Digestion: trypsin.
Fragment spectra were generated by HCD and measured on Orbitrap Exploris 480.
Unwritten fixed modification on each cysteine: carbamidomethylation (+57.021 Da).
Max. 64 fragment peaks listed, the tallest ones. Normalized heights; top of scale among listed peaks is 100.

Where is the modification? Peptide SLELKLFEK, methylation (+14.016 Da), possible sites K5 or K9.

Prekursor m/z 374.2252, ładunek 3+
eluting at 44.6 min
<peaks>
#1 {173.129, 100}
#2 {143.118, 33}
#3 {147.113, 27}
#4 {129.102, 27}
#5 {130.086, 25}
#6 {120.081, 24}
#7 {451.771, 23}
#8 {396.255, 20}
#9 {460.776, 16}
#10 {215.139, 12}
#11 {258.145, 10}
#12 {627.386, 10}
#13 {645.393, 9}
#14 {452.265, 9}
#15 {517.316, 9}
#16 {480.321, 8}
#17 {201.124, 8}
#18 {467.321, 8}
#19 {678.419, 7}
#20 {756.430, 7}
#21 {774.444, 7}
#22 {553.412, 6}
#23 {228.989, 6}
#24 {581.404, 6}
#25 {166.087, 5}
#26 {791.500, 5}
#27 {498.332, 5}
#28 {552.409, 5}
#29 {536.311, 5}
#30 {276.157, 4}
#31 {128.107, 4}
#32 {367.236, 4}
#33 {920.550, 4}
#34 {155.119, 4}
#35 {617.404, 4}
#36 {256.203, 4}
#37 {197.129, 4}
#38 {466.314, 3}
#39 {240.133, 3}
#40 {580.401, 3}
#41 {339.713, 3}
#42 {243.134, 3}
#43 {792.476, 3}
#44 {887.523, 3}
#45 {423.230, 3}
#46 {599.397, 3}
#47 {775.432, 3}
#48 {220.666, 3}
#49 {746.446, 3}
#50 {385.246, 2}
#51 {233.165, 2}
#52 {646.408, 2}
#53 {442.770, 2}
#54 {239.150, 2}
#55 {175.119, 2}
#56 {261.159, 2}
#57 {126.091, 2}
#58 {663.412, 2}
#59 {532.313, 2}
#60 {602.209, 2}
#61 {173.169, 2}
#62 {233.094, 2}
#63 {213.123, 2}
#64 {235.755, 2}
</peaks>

The peptide is SLELK[Methyl]LFEK; the site is K5. With the modification on K5 there is a fit to y1 at 147.113, y2 at 276.157 and y4 at 536.311; with it on K9 there is not.

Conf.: probable
Explained peaks: 147.113 y1, 276.157 y2, 423.230 y3, 536.311 y4, 678.419 y5, 339.713 y5++, 791.500 y6, 396.255 y6++, 920.550 y7, 460.776 y7++, 517.316 y8++, 201.124 b2, 129.102 y1-H2O, 130.086 y1-NH3, 258.145 y2-H2O, 451.771 y7-H2O++, 452.265 y7-NH3++, 173.129 a2, 215.139 internal LE-CO, 233.165 internal LF-CO, 243.134 internal LE, 256.203 internal LK[Methyl], 261.159 internal LF, 367.236 internal ELK[Methyl]-H2O, 385.246 internal ELK[Methyl], 498.332 internal LELK[Methyl], 532.313 internal K[Methyl]LFE, 120.081 imm F